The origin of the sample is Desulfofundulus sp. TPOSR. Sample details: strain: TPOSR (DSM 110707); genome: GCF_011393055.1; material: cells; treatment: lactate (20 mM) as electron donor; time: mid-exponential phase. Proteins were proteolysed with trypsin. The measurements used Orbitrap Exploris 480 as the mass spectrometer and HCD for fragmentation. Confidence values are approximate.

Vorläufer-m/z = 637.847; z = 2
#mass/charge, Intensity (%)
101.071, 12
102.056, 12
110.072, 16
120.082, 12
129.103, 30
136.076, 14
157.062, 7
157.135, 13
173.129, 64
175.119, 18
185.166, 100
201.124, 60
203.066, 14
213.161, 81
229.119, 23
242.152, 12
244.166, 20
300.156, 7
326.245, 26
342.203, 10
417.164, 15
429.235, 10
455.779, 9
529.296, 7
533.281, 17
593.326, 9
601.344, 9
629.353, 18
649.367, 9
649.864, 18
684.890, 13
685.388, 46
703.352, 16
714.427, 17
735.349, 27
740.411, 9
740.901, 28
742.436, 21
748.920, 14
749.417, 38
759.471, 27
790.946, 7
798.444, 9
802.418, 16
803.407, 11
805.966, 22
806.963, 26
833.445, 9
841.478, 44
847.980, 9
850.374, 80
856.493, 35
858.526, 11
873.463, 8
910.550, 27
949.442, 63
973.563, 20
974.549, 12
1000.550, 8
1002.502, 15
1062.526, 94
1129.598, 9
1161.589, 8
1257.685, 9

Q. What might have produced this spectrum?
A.
1. IVLVDSDATWR [0.99]

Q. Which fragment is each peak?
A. y1 175.119, y4 533.281, y6 735.349, y7 850.374, y8 949.442, y9 1062.526, y10 1161.589, b2 213.161, b3 326.245, a2 185.166, int VDSD 417.164

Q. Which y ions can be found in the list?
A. y1, y4, y6, y7, y8, y9 and y10.

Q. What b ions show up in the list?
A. b2 and b3.

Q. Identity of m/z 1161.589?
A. Peak at m/z 1161.589, assigned y10: the last 10 residues (VLVDSDATWR), charge 1+.